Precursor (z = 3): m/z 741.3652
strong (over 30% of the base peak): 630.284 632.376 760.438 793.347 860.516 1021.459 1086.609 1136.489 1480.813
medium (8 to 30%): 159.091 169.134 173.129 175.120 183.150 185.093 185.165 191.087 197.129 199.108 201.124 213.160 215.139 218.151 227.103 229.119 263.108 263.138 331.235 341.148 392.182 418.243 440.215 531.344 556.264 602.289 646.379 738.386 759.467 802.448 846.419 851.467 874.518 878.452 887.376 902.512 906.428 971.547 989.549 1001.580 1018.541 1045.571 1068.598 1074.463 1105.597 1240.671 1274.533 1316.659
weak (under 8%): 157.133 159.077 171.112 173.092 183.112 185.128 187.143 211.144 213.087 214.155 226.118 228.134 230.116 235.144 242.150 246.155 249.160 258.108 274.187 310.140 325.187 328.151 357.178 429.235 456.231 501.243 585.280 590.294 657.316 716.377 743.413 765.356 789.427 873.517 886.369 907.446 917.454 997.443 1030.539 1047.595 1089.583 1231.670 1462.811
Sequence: DRTQEYLDDPETLDSILAK
Match probability: 99%
Backbone bonds with an ion: 13 of 18; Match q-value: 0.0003; Source protein: Tryptophan--tRNA ligase (trpS2, A0ABY3YZN8); Taxon: Streptomyces rimosus; Order taken from the database: D1-Q4, S15-I16, A18-K19
Interpreted peaks: 201.12 is y2-NH3, 218.15 is y2, 310.14 is internal PET-H2O, 328.15 is internal PET, 331.24 is y3, 392.18 is internal YLD, 429.24 is internal LDSI, 501.24 is b4, 531.34 is y5, 556.26 is internal PETLD, 602.29 is a5, 630.28 is b5, 646.38 is y6, 759.47 is y7, 765.36 is a6, 793.35 is b6, 860.52 is y8, 906.43 is b7, 971.55 is y9-H2O, 989.55 is y9, 1021.46 is b8, 1068.60 is y10-H2O, 1086.61 is y10, 1136.49 is b9, 1316.66 is y12

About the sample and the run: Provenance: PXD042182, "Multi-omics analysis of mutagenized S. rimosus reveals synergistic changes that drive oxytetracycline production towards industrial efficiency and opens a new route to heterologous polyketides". The sample derives from Streptomyces rimosus subsp. rimosus. Conditions of this sample: material: cells. The enzyme used for digestion was trypsin. Acquisition was done on Q Exactive HF. Peaks come from MaxQuant's processed lists, in which most multiply charged fragments are given as 1+.